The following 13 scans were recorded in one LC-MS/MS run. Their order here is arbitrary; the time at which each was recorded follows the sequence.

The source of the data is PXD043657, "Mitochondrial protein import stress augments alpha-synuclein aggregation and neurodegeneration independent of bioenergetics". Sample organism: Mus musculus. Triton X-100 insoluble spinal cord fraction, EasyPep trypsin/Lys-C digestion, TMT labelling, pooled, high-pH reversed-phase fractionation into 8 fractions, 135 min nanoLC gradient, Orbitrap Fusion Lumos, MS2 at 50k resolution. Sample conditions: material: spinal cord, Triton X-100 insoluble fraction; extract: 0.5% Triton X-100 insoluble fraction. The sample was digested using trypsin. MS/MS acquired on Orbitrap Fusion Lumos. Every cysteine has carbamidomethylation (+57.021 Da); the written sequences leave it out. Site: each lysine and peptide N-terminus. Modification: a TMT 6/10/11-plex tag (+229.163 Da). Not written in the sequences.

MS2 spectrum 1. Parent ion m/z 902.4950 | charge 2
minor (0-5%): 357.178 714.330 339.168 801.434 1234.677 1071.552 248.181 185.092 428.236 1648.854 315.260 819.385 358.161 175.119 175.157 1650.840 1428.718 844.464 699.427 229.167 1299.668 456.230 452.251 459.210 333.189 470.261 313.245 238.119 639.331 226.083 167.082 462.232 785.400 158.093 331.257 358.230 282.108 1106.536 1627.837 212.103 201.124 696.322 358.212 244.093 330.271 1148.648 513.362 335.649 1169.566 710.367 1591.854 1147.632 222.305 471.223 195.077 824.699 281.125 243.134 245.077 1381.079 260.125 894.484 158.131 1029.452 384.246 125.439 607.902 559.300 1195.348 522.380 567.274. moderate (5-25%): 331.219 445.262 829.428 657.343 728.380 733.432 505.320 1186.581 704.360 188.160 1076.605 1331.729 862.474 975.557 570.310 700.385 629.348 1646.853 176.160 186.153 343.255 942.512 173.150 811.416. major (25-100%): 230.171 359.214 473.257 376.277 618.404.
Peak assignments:
mz,ion
230.171,cleaved tag
359.214,b1
473.257,b2
376.277,y1
618.404,y3
331.219,a1
445.262,a2
829.428,b6
657.343,b4
728.380,b5
733.432,y4
505.320,y2
1186.581,b9
1076.605,y7
1331.729,y10
862.474,y5
975.557,y6
570.310,b3
700.385,a5
629.348,a4
942.512,b7
811.416,b6-H2O
357.178,int(PSAT)
801.434,a6
1234.677,y9
1071.552,b8
185.092,int(PS)
358.161,int(LED)
1428.718,b11
844.464,y5-H2O
1299.668,b10
456.230,b2-NH3
459.210,int(TLED)
470.261,int(PSATL)
639.331,b4-H2O
167.082,int(PS-H2O)
212.103,int(NP)
1169.566,b9-NH3
710.367,b5-H2O
243.134,int(LE)
245.077,int(ED)
260.125,int(SAT)
Suggested sequence: ENPSATLEDLEK (confidence 99%)
tR = 92.0 min

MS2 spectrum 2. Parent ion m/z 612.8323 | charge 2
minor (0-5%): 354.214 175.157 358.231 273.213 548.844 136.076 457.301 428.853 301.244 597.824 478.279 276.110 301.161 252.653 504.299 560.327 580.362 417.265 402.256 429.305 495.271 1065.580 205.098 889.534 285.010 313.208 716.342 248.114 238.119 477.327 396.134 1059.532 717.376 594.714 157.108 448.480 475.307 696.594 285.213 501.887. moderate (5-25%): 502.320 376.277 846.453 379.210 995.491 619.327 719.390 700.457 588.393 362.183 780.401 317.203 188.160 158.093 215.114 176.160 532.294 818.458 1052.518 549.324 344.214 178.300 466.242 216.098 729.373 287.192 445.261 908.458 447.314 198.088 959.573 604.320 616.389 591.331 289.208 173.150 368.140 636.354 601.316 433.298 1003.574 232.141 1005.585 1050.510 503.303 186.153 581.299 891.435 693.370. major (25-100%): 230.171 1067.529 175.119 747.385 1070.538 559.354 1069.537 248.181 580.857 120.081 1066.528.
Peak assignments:
mz,ion
230.171,cleaved tag
175.119,y1
747.385,b5
120.081,F immonium
846.453,b6
379.210,y3
619.327,b4
719.390,a5
362.183,y3-NH3
780.401,y7
317.203,b1
158.093,y1-NH3
215.114,y2-NH3
532.294,b3
818.458,a6
729.373,b5-H2O
445.261,b2
908.458,y8
604.320,p-NH3²⁺
591.331,a4
289.208,a1
601.316,b4-H2O
232.141,y2
891.435,y8-NH3
693.370,y6
478.279,y4
504.299,a3
417.265,a2
157.108,y1-H2O
Suggested sequence: SQSSQVFGR (confidence 99%)
tR = 39.0 min

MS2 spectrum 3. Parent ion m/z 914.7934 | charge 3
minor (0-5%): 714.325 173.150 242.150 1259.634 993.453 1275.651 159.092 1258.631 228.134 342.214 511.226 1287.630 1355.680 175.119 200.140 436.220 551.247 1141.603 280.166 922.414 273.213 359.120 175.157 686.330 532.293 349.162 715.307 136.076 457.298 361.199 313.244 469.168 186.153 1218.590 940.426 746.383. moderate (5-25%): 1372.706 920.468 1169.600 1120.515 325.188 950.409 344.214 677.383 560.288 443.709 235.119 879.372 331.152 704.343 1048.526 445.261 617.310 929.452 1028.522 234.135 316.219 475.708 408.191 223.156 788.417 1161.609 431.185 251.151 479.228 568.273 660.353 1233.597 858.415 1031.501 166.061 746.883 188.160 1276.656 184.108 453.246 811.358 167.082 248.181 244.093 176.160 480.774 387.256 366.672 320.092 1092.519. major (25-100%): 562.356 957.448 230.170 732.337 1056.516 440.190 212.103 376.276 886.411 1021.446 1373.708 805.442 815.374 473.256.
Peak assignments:
mz,ion
562.356,y2
957.448,b8-CH4SO
230.170,cleaved tag
732.337,b5
1056.516,b9-CH4SO
212.103,int(PN)
376.276,y1
886.411,b7-CH4SO
1021.446,b8
1373.708,y9 isotope
805.442,y4
815.374,b6-CH4SO
473.256,b2
1372.706,y9
920.468,y5
1169.600,b10-CH4SO
1120.515,b9
325.188,int(PNL)
950.409,b7
344.214,b1
677.383,y3
560.288,b3
235.119,int(HP)
879.372,b6
704.343,a5
1048.526,y6
445.261,a2
617.310,b4
316.219,a1
223.156,int(IH-CO)
788.417,y4-NH3
1161.609,y7
251.151,int(IH)
568.273,int(PNLQD)
660.353,y3-NH3
1233.597,b10
1031.501,y6-NH3
1276.656,y8 isotope
184.108,int(PN-CO)
453.246,int(PNLQ)
244.093,int(QD)
320.092,int(GDM[Oxidation])
1092.519,a9
714.325,b5-H2O
242.150,int(LQ)
1259.634,y8-NH3 isotope
993.453,a8
1275.651,y8
159.092,W immonium
1258.631,y8-NH3
228.134,int(NL)
1355.680,y9-NH3
200.140,int(NL-CO)
922.414,a7
359.120,int(DQD)
532.293,a3
349.162,int(HPN)
715.307,b5-NH3
746.383,y10-H2O²⁺
Suggested sequence: NESGDM[Oxidation]AAVIHPNLQDQDWK (confidence 99%)
tR = 86.2 min

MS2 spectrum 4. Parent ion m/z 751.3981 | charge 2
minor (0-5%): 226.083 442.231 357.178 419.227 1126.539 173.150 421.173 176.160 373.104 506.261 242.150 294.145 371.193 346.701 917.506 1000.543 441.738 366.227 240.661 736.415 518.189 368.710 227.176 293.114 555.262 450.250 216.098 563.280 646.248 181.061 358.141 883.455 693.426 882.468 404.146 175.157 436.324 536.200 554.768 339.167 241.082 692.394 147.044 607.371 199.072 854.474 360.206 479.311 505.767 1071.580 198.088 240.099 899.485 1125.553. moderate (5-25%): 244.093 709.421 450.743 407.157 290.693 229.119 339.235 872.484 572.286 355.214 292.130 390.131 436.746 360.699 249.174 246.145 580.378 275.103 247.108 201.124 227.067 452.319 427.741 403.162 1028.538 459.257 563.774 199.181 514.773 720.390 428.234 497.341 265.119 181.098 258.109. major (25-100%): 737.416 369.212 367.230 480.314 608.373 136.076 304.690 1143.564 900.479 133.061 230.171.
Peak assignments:
mz,ion
737.416,b4
367.230,b1
480.314,b2
608.373,b3
136.076,Y immonium
1143.564,b7
900.479,b5
133.061,y1
230.171,cleaved tag
244.093,int(QD)
709.421,a4
450.743,b5²⁺
407.157,int(YQD)
229.119,y2-NH3
339.235,a1
872.484,a5
572.286,b7²⁺
292.130,int(YQ)
246.145,y2
580.378,a3
275.103,int(EY-H2O)
452.319,a2
403.162,int(QEY-H2O)
1028.538,b6
563.774,b7-NH3²⁺
199.181,int(LL-CO)
514.773,b6²⁺
720.390,b4-NH3
265.119,int(EY-CO)
258.109,int(QE)
442.231,b5-NH3²⁺
357.178,int(QDL)
1126.539,b7-NH3
421.173,int(QEY)
506.261,b6-NH3²⁺
242.150,int(LQ)
371.193,int(LQE)
1000.543,a6
441.738,b5-H2O²⁺
227.176,int(LL)
293.114,int(EY)
216.098,int(QD-CO)
563.280,b7-H2O²⁺
883.455,b5-NH3
882.468,b5-H2O
536.200,int(EYQD)
505.767,b6-H2O²⁺
240.099,int(QE-H2O)
1125.553,b7-H2O
Suggested sequence: HLQEYQDLLN (confidence 99%)
tR = 82.8 min

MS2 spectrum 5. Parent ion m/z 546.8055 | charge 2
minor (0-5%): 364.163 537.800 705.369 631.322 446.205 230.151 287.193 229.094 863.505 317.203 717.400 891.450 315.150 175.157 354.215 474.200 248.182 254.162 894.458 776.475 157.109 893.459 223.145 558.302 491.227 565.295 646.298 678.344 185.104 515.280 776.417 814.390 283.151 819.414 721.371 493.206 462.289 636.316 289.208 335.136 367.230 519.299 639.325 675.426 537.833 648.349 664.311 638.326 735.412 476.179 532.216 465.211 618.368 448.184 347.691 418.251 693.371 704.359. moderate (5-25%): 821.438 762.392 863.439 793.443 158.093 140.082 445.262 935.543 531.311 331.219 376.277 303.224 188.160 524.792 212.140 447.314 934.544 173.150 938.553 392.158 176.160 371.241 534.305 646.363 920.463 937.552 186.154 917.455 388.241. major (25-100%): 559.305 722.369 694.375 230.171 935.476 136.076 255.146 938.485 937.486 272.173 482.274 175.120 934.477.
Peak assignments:
mz,ion
559.305,b4
722.369,b5
694.375,a5
230.171,cleaved tag
136.076,Y immonium
255.146,y2-NH3
272.173,y2
175.120,y1
821.438,b6
762.392,y7
793.443,a6
158.093,y1-NH3
445.262,b3
531.311,a4
331.219,b1
303.224,a1
392.158,int(GGNY)
371.241,y3
534.305,y4
388.241,b2
537.800,p-H2O²⁺
705.369,y6
631.322,y5-NH3
229.094,int(GGN)
354.215,y3-NH3
254.162,y2-H2O
157.109,y1-H2O
335.136,int(GNY)
648.349,y5
704.359,b5-H2O
Suggested sequence: TGGNYVPR (confidence 99%)
tR = 32.2 min

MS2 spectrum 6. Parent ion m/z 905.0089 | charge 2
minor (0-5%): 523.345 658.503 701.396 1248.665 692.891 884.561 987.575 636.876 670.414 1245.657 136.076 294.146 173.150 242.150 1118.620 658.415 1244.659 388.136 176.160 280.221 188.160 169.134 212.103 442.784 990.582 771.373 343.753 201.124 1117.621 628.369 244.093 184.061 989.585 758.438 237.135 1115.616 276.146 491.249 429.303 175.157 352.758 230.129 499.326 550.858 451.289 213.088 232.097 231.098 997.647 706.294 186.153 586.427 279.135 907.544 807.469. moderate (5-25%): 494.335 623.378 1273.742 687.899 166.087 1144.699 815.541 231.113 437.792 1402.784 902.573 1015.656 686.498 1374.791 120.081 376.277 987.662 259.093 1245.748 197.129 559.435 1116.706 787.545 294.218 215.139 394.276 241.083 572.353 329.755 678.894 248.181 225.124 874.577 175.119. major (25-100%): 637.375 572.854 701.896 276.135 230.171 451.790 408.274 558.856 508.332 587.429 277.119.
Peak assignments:
mz,ion
637.375,b7²⁺
572.854,b6²⁺
701.896,b8²⁺
276.135,y2-H2O
230.171,cleaved tag
508.332,b5²⁺
587.429,b1
277.119,y2-NH3
1273.742,b7
166.087,y1
1144.699,b6
815.541,b3
1402.784,b8
902.573,b4
1015.656,b5
686.498,b2
1374.791,a8
120.081,F immonium
987.662,a5
259.093,int(EE)
1245.748,a7
559.435,a1
1116.706,a6
787.545,a3
241.083,int(EE-H2O)
874.577,a4
658.503,a2
692.891,b8-H2O²⁺
884.561,b4-H2O
294.146,y2
242.150,int(IQ)
388.136,int(EEE)
201.124,int(SL)
628.369,b7-H2O²⁺
758.438,b9²⁺
499.326,b5-H2O²⁺
231.098,int(EE-CO)
997.647,b5-H2O
Suggested sequence: KVESLEEEIQF (confidence 99%)
tR = 103.1 min

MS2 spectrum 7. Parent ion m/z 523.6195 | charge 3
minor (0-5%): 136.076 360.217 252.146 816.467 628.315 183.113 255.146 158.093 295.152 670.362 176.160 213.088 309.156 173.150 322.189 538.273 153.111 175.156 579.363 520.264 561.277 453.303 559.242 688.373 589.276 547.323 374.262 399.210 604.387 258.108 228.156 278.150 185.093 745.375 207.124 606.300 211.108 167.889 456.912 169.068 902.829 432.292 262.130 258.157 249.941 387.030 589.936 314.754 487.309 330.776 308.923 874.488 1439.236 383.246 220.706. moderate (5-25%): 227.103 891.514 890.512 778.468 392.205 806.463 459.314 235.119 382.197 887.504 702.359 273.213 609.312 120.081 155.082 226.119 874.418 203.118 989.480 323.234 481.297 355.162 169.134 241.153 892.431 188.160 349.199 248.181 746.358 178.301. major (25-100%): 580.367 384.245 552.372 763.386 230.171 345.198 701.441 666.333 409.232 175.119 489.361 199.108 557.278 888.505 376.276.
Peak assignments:
mz,ion
580.367,b4
384.245,b2
552.372,a4
763.386,y7
230.171,cleaved tag
666.333,y6
409.232,y3
175.119,y1
778.468,a6
392.205,y3-NH3
806.463,b6
382.197,y7²⁺
609.312,y5
226.119,int(PGA)
874.418,y8-H2O
989.480,y9
481.297,b3
355.162,int(EPGA)
892.431,y8
746.358,y7-NH3
158.093,y1-NH3
295.152,y2-NH3
538.273,y4
520.264,y4-H2O
453.303,a3
589.276,int(PGAEPH)
258.108,int(GAE)
745.375,y7-H2O
Suggested sequence: PGPVPEPGAEPHR (confidence 99%)
tR = 50.5 min

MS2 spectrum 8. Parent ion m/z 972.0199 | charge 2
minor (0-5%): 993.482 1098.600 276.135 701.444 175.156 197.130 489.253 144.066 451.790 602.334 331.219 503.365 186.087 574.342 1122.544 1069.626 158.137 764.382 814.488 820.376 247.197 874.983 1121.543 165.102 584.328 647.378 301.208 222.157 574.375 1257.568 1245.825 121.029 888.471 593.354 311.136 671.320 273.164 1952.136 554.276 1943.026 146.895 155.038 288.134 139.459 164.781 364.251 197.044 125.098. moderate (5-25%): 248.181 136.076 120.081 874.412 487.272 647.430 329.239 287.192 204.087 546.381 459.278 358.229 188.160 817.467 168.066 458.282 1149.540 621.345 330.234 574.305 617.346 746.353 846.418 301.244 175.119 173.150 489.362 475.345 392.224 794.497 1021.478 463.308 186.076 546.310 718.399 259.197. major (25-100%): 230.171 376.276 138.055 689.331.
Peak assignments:
mz,ion
230.171,cleaved tag
376.276,y1
689.331,b5
120.081,F immonium
874.412,b7
487.272,b3
647.430,y4
287.192,b1
546.381,y3
459.278,a3
358.229,b2
1149.540,b9
330.234,a2
574.305,b4
746.353,b6
846.418,a7
489.362,y2
794.497,y5
1021.478,b8
546.310,a4
259.197,a1
993.482,a8
1122.544,a9 isotope
1069.626,y7
1121.543,a9
671.320,b5-H2O
1943.026,p
Suggested sequence: GAESDGQFQFTGIK (confidence 99%)
tR = 92.2 min

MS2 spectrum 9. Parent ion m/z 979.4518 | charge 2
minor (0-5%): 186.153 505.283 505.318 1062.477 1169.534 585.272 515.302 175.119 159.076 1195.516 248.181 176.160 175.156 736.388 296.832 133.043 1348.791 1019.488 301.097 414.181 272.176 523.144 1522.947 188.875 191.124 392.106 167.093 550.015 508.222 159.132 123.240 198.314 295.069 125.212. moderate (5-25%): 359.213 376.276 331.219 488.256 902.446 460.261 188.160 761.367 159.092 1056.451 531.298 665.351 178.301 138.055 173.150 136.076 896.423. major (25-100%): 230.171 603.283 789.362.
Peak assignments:
mz,ion
230.171,cleaved tag
603.283,b3
789.362,b4
359.213,b1
376.276,y1
331.219,a1
488.256,b2
902.446,b5
460.261,a2
761.367,a4
159.092,W immonium
1056.451,y6
665.351,y3
896.423,y5
505.318,y2
1062.477,b6
1169.534,y7
585.272,y7²⁺
736.388,y4
133.043,C(cam) immonium
392.106,int(CCA)
Suggested sequence: EEDWICCACQ[Deamidated]K (confidence 99%)
tR = 86.4 min

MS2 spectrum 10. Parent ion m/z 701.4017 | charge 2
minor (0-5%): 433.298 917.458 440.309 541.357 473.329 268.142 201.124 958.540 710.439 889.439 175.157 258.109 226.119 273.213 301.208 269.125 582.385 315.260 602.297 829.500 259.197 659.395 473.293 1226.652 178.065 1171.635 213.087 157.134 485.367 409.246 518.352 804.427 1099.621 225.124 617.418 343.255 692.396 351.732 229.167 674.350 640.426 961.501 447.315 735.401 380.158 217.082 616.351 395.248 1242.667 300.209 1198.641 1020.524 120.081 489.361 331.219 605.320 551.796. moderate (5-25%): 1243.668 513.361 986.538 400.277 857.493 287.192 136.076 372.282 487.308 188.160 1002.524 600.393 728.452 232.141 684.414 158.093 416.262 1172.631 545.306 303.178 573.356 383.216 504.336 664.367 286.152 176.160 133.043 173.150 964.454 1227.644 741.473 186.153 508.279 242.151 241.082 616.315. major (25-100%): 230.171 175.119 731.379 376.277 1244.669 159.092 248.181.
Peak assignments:
mz,ion
230.171,cleaved tag
175.119,y1
513.361,b3
986.538,b7
400.277,b2
857.493,b6
287.192,b1
372.282,a2
1002.524,y8
600.393,b4
728.452,b5
158.093,y1-NH3
416.262,y3
545.306,y4
303.178,y2
286.152,y2-NH3
958.540,a7
710.439,b5-H2O
889.439,y7
582.385,b4-H2O
829.500,a6
259.197,a1
485.367,a3
1099.621,b8
692.396,p-H2O²⁺
674.350,y5
Suggested sequence: GILSQEELQR (confidence 99%)
tR = 71.7 min

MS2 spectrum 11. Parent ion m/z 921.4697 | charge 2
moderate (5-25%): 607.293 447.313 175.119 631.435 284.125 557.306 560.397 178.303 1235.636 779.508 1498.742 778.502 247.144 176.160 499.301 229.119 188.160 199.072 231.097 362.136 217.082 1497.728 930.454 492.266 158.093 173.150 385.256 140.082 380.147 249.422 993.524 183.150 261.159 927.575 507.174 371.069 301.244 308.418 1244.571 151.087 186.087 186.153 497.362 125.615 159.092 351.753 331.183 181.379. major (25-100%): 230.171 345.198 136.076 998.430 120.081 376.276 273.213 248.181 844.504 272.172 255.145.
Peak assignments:
mz,ion
230.171,cleaved tag
345.198,b1
998.430,b6
120.081,F immonium
844.504,y7
272.172,y2
255.145,y2-NH3
607.293,b3
175.119,y1
1235.636,y10
1498.742,y12 isotope
499.301,y4
1497.728,y12
492.266,b2
158.093,y1-NH3
385.256,y3
507.174,int(DFED)
1244.571,b8
Suggested sequence: N[Deamidated]FDFEDVFVNIPR (confidence 99%)
tR = 125.9 min

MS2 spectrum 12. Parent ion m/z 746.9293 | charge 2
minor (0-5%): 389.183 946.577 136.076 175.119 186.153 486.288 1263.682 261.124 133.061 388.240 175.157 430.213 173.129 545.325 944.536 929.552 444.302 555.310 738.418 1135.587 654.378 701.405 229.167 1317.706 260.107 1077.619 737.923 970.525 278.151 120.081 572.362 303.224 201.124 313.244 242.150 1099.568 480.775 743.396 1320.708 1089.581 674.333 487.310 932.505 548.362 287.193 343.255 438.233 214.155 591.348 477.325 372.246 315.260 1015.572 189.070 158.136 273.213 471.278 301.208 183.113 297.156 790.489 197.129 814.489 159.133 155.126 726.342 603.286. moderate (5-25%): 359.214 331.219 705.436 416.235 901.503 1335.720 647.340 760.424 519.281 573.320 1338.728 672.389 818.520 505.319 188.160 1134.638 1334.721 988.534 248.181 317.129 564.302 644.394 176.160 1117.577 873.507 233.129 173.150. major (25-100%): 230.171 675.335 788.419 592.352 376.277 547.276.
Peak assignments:
mz,ion
230.171,cleaved tag
675.335,b4
788.419,b5
592.352,y3
376.277,y1
547.276,b3
359.214,b1
331.219,a1
705.436,y4
416.235,b2
901.503,b6
647.340,a4
760.424,a5
519.281,a3
818.520,y5
505.319,y2
1134.638,y8
988.534,b7
317.129,int(GMQ)
1117.577,b8
873.507,a6
946.577,y6
388.240,a2
430.213,int(GMQL)
173.129,int(IS-CO)
929.552,y6-NH3
738.418,p-NH3²⁺
260.107,int(MQ)
1077.619,y7
737.923,p-H2O²⁺
970.525,b7-H2O
201.124,int(IS)
242.150,int(QL)
1099.568,b8-H2O
1089.581,a8
487.310,y2-H2O
214.155,int(QL-CO)
189.070,int(GM)
183.113,int(IS-H2O)
Suggested sequence: EGMQLISEK (confidence 99%)
tR = 84.8 min

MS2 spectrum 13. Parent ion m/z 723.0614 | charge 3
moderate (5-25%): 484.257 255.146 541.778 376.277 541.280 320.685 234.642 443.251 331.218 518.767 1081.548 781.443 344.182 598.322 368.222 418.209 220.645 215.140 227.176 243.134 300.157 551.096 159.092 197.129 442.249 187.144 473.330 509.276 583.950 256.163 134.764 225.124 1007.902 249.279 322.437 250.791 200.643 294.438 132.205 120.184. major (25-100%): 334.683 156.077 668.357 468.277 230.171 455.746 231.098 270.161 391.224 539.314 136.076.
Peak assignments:
mz,ion
334.683,b4²⁺
156.077,y1
668.357,b4
468.277,b2
230.171,cleaved tag
455.746,b6²⁺
231.098,int(TE)
270.161,b3²⁺
391.224,b5²⁺
539.314,b3
136.076,Y immonium
484.257,b7²⁺
255.146,y2
541.778,b8²⁺ isotope
541.280,b8²⁺
234.642,b2²⁺
443.251,int(LVTE)
331.218,b1
1081.548,b8
781.443,b5
344.182,int(TEL)
418.209,y3
215.140,int(EL-CO)
227.176,int(LI)
243.134,int(EL)
300.157,int(LEG)
225.124,int(EL-H2O)
Suggested sequence: THAELEGNLVTELIYVH (confidence 99%)
tR = 111.0 min